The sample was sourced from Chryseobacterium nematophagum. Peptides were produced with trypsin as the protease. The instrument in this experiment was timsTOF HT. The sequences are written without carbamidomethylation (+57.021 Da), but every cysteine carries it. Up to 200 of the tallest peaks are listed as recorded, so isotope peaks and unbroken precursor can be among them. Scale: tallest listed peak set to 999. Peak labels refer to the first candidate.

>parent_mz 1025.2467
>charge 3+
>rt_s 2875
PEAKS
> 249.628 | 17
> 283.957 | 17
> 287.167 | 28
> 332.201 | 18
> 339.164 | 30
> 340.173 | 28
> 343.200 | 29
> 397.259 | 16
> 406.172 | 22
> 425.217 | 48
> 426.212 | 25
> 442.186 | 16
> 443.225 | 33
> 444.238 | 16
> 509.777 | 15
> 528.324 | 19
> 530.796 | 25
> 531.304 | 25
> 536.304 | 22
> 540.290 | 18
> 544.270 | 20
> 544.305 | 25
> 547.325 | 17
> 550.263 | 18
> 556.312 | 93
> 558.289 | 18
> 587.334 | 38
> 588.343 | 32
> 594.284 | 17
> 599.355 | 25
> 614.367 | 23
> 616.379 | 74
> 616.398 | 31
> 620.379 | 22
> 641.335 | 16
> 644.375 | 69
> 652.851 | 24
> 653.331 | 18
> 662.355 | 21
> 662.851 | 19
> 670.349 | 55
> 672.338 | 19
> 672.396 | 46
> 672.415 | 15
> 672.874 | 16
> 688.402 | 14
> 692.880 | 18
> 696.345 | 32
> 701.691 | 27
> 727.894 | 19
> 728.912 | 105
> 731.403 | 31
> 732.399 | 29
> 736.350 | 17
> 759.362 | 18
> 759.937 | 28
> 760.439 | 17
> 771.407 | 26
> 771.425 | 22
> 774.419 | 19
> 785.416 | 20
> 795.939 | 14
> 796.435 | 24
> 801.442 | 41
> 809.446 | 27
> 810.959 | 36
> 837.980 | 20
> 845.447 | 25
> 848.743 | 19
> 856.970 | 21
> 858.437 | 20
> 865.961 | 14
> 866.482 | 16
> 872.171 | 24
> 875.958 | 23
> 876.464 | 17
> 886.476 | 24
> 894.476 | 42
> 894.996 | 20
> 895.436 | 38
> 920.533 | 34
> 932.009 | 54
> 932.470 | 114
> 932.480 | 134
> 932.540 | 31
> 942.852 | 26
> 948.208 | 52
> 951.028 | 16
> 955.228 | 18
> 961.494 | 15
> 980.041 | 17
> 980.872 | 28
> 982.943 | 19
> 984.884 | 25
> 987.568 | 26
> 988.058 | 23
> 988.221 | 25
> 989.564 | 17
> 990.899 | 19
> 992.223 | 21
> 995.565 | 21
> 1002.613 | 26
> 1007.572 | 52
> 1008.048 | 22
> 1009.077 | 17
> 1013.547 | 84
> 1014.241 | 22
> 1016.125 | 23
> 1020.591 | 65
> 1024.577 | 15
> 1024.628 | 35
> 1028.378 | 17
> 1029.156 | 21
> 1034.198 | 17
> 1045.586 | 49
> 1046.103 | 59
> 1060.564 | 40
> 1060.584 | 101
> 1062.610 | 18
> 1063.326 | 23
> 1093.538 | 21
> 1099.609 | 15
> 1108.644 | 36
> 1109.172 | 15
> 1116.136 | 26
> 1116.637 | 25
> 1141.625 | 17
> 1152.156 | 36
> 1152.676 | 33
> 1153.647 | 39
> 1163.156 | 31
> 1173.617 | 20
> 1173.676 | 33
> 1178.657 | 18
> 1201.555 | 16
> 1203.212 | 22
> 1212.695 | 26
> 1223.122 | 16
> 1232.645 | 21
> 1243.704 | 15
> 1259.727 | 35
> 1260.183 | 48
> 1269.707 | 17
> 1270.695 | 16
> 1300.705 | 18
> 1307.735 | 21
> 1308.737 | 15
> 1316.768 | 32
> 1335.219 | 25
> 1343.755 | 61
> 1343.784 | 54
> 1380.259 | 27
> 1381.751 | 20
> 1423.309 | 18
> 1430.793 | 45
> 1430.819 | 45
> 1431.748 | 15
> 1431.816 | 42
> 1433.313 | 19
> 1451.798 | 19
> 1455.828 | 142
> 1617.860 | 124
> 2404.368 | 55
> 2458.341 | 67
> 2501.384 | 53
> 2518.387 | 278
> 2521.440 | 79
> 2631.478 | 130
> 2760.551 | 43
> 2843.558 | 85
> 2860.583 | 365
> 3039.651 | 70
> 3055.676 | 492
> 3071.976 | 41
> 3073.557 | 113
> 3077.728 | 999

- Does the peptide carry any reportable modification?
  Nope.

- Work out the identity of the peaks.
  y5 616.379, y6 731.403, y7 845.447, y8 932.480, y9 1060.584, y9++ 530.796, y10 1173.676, y10++ 587.334, y12 1343.755, y12++ 672.396, y20++ 1108.644, y21++ 1152.156, y22 2404.368, y23 2518.387, y23++ 1259.727, y24 2631.478, y25++ 1380.259, y26 2860.583, y26++ 1430.793, b4 443.225, b5 556.312, b6 670.349, b7 771.407, b8 858.437, b10 1099.609, b11 1212.695, b14++ 727.894, b15 1617.860, b15++ 809.446, b16++ 865.961, b17++ 894.476, b18++ 951.028, b19++ 1007.572, b23 2458.341, y5-NH3 599.355, y11-NH3 1269.707, y14-H2O++ 801.442, y23-NH3 2501.384, y24-NH3++ 1307.735, y26-NH3 2843.558, b4-H2O 425.217, b6-NH3 653.331, b16-H2O++ 856.970, b20-H2O++ 1062.610, b22-H2O++ 1163.156, b25-H2O++ 1335.219, a3 287.167, int TQI 343.200, int NGAY 406.172

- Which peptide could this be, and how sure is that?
  #1 NVTQINTSKLINGAYIGILKSNDQTIVR (confidence 0.99)

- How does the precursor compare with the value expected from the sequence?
  A theoretical m/z of 1025.2383 puts the error at +8.2 ppm.

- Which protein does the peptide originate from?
  T9SS C-terminal target domain-containing protein (D1632_10965, A0A3M7LF37), residues 360 to 387.

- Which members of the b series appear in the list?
  b4, b5, b6, b7, b8, b10, b11, b14, b15, b16, b17, b18, b19 and b23.